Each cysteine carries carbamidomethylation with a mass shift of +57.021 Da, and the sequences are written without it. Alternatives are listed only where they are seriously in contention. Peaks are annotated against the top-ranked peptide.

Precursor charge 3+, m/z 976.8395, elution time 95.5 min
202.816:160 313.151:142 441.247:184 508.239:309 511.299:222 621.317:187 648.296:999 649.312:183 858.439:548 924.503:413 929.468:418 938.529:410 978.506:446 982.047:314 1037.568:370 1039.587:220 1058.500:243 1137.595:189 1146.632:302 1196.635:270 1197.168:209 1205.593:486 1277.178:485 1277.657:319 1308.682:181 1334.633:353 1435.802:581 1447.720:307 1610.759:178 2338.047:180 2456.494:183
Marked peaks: y4 511.30 | y8 924.50 | y9 +L 1037.57 | y13 1435.80 | y17 2+ 938.53 | y18 2+ +S 982.05 | y22 2+ 1196.64 | y21-NH3 2+ 1137.60 | internal-PSQ 313.15 | internal-PSQK 441.25
Possible peptides:
* FTQCTNTISPSQKPTSILGGWIINHK (90%)
Mods: only the fixed ones
Monoisotopic mass: 2927.4964 Da
Error: +0.1 ppm
Matched intensity: 31%
Bond coverage: 7 of 25
Measured neutral mass: 2927.497 Da
Stretches of unproven order: F1-C4, T5-I8, P10-K13, P14-I17, G19-I22, I23-K26

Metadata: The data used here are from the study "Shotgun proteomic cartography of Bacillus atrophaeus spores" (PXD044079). Organism(s): Bacillus atrophaeus ATCC 9372. Sample details: strain: ATCC 9372; material: spores; extract: SDS-PAGE single band, trypsin digest. Proteolysis: trypsin. These spectra were measured on Q Exactive HF.